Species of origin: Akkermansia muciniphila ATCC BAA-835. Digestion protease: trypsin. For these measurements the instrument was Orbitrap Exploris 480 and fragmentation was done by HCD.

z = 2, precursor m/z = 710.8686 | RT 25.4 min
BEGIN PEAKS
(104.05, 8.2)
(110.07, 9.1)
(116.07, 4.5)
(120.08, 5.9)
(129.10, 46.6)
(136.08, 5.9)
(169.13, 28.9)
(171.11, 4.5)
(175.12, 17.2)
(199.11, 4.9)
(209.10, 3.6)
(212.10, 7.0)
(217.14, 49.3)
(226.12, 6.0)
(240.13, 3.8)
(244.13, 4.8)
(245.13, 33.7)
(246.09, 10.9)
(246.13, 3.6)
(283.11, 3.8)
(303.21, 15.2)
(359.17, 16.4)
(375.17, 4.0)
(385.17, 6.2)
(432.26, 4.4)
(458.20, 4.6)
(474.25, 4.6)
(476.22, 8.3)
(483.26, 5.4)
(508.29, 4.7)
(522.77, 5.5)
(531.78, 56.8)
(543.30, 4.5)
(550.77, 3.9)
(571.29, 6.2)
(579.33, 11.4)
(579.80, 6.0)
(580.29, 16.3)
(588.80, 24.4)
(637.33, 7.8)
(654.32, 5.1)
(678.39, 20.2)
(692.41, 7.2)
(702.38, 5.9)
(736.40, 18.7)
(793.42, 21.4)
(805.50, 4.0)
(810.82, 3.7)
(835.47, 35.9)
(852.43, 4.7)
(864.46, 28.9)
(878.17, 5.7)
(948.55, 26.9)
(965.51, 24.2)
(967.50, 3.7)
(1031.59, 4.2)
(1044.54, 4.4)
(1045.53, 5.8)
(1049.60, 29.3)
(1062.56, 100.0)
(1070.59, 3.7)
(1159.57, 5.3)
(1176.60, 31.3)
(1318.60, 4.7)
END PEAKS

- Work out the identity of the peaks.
  1062.56	y9
531.78	y9++
217.14	a2
245.13	b2
1176.60	y10
864.46	y7
588.80	y10++
965.51	y8
793.42	y6
678.39	y5
175.12	y1
359.17	b3
580.29	y10-NH3++
303.21	y2
579.33	y4
246.09	internal MN
104.05	imm M
212.10	internal NP
385.17	internal PTAD
579.80	y10-H2O++
120.08	imm F
1045.53	y9-NH3
522.77	y9-H2O++
483.26	y8++
1159.57	y10-NH3
654.32	y11++
199.11	internal PT
474.25	y8-H2O++
171.11	internal PT-CO
432.26	y3
1044.54	y9-H2O

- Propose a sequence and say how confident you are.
  LMNPTADVFEKR - confident

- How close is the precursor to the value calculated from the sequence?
  The mass error is +3.2 ppm, as the calculated m/z is 710.8663.

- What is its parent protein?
  O-acetylhomoserine/O-acetylserine sulfhydrylase (Amuc_2013, B2UP52), residues 60 to 71.

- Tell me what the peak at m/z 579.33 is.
  m/z 579.33 = y4; the last 4 residues (FEKR), charge 1+.

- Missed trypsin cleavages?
  The peptide has 1, after K11.